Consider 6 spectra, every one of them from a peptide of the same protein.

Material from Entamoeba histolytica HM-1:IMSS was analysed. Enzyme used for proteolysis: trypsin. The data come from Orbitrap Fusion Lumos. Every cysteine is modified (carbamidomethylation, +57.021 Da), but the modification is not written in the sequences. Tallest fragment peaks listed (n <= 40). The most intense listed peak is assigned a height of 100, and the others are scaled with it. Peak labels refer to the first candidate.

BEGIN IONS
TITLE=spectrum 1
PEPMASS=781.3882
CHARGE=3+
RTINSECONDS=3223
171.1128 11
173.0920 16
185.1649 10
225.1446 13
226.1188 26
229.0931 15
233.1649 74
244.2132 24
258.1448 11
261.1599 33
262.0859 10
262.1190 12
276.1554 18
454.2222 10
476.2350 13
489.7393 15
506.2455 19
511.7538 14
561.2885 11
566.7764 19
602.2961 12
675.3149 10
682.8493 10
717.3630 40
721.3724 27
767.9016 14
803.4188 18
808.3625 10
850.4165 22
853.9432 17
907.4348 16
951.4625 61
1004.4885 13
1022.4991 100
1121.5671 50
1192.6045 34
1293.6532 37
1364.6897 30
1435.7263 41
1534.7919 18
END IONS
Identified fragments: 276.1554 = y2, 506.2455 = y4, 721.3724 = y6, 850.4165 = y7, 951.4625 = y8, 476.2350 = y8++, 1022.4991 = y9, 511.7538 = y9++, 1121.5671 = y10, 561.2885 = y10++, 1192.6045 = y11, 1293.6532 = y12, 1364.6897 = y13, 682.8493 = y13++, 1435.7263 = y14, 1534.7919 = y15, 767.9016 = y15++, 803.4188 = y16++, 853.9432 = y17++, 261.1599 = b2, 808.3625 = b7, 907.4348 = b8, 258.1448 = y2-H2O, 1004.4885 = y9-H2O, 233.1649 = a2, 171.1128 = int. AV, 173.0920 = int. TA, 229.0931 = int. NN, 262.0859 = int. NM(ox), 262.1190 = int. FN
Candidate: IFNNM(ox)TAVAATAVATESKTEEK
Confidence: 99%

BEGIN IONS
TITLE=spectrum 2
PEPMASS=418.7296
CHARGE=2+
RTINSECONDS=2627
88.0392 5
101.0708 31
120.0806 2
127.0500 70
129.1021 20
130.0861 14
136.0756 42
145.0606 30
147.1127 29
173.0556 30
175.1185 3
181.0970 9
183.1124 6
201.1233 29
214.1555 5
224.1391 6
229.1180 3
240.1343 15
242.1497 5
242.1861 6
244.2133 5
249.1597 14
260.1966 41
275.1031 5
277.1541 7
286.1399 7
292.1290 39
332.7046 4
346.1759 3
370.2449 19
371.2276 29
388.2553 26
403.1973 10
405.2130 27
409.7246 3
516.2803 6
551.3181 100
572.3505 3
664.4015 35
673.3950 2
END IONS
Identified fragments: 147.1127 = y1, 260.1966 = y2, 388.2553 = y3, 551.3181 = y4, 664.4015 = y5, 332.7046 = y5++, 173.0556 = b2, 286.1399 = b3, 129.1021 = y1-H2O, 130.0861 = y1-NH3, 242.1861 = y2-H2O, 370.2449 = y3-H2O, 371.2276 = y3-NH3, 145.0606 = a2, 409.7246 = parent-H2O++, 201.1233 = int. DL-CO, 214.1555 = int. QL-CO, 229.1180 = int. DL, 242.1497 = int. QL, 249.1597 = int. LY-CO, 277.1541 = int. LY, 292.1290 = int. YQ, 405.2130 = int. LYQ, 88.0392 = imm. D, 101.0708 = imm. Q, 136.0756 = imm. Y
Candidate: GDLYQLK
Confidence: 99%

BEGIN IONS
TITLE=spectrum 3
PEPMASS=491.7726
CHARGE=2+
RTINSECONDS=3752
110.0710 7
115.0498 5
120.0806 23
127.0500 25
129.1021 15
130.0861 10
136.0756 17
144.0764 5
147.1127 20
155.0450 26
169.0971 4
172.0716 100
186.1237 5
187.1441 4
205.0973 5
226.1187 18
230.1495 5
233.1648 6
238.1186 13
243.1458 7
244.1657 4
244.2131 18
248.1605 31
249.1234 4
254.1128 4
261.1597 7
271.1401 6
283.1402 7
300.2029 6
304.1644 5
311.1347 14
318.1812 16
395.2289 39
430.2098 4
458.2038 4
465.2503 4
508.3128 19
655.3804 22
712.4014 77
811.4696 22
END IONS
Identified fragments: 147.1127 = y1, 248.1605 = y2, 395.2289 = y3, 508.3128 = y4, 655.3804 = y5, 712.4014 = y6, 811.4696 = y7, 172.0716 = b2, 271.1401 = b3, 129.1021 = y1-H2O, 130.0861 = y1-NH3, 230.1495 = y2-H2O, 155.0450 = b2-NH3, 254.1128 = b3-NH3, 311.1347 = b4-NH3, 458.2038 = b5-NH3, 144.0764 = a2, 243.1458 = a3, 205.0973 = int. GF, 233.1648 = int. FI-CO, 249.1234 = int. FT, 261.1597 = int. FI, 304.1644 = int. VGF, 318.1812 = int. GFI, 465.2503 = int. GFIF, 120.0806 = imm. F
Candidate: GNVGFIFTK
Confidence: 99%

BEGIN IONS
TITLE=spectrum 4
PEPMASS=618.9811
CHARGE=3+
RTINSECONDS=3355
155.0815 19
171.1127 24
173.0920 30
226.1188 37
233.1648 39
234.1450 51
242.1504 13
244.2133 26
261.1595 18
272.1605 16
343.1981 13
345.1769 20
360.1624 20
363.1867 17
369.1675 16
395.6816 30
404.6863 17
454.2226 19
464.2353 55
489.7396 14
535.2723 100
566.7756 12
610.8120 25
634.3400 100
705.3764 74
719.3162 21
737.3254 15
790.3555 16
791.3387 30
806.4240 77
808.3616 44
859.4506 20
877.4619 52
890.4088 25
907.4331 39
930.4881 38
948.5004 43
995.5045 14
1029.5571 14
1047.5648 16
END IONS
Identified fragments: 234.1450 = y2, 363.1867 = y3, 464.2353 = y4, 535.2723 = y5, 634.3400 = y6, 705.3764 = y7, 806.4240 = y8, 877.4619 = y9, 948.5004 = y10, 1047.5648 = y11, 261.1595 = b2, 737.3254 = b6, 808.3616 = b7, 907.4331 = b8, 345.1769 = y3-H2O, 173.0920 = y3-H2O++, 859.4506 = y9-H2O, 930.4881 = y10-H2O, 1029.5571 = y11-H2O, 719.3162 = b6-H2O, 790.3555 = b7-H2O, 791.3387 = b7-NH3, 890.4088 = b8-NH3, 233.1648 = a2, 171.1127 = int. AV, 242.1504 = int. AVA, 272.1605 = int. TAV, 343.1981 = int. TAVA
Candidate: IFNNM(ox)TAVAATAVATESK
Confidence: 99%

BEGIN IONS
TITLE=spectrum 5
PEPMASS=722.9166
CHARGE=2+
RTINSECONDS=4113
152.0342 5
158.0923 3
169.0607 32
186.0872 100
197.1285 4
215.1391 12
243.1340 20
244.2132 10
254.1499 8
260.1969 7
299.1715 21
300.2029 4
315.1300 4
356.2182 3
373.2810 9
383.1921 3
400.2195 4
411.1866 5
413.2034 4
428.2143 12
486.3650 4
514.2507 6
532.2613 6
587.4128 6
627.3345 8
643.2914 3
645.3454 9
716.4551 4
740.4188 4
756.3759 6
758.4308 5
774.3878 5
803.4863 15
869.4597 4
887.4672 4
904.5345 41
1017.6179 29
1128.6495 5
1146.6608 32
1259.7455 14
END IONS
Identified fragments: 260.1969 = y2, 373.2810 = y3, 486.3650 = y4, 587.4128 = y5, 716.4551 = y6, 803.4863 = y7, 904.5345 = y8, 1017.6179 = y9, 1146.6608 = y10, 1259.7455 = y11, 186.0872 = b2, 299.1715 = b3, 428.2143 = b4, 1128.6495 = y10-H2O, 169.0607 = b2-NH3, 411.1866 = b4-NH3, 158.0923 = a2, 400.2195 = a4, 197.1285 = int. IT-H2O, 215.1391 = int. IT, 243.1340 = int. IE, 356.2182 = int. IEI
Candidate: GQIEITSETLLIK
Confidence: 99%

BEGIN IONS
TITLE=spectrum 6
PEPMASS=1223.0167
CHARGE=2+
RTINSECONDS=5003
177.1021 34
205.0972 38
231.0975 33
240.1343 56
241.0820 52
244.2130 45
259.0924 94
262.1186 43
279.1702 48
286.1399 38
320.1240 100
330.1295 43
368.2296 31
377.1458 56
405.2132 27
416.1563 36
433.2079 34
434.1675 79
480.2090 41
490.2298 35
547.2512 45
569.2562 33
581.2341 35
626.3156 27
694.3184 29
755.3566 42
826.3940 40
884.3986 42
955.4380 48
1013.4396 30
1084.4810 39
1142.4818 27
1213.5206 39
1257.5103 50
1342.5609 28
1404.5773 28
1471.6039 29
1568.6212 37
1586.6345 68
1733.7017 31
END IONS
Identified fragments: 279.1702 = y2, 259.0924 = b2, 330.1295 = b3, 569.2562 = b6, 826.3940 = b8, 955.4380 = b9, 1084.4810 = b10, 1213.5206 = b11, 1342.5609 = b12, 1471.6039 = b13, 1586.6345 = b14, 1733.7017 = b15, 433.2079 = y4-H2O, 694.3184 = y7-H2O, 241.0820 = b2-H2O, 480.2090 = b5-H2O, 1568.6212 = b14-H2O, 231.0975 = a2, 177.1021 = int. FG-CO, 205.0972 = int. FG, 240.1343 = int. APA, 262.1186 = int. FGG, 286.1399 = int. GDL, 320.1240 = int. DFG, 368.2296 = int. PAAK, 377.1458 = int. DFGG, 626.3156 = int. PAAKEE
Candidate: EEAPAAKEEEEEEDFGGFGDLF
Confidence: 99%

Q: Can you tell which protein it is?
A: 60S acidic ribosomal protein P0 (EHI_090400, B1N2Z3).

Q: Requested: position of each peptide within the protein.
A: GNVGFIFTK (91-99), GDLYQLK (100-106), GQIEITSETLLIK (157-169), IFNNMTAVAATAVATESK (272-289), IFNNMTAVAATAVATESKTEEK (272-293), EEAPAAKEEEEEEDFGGFGDLF (295-316).

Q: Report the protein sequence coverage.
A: Sequence coverage: 73/316 residues, 23%.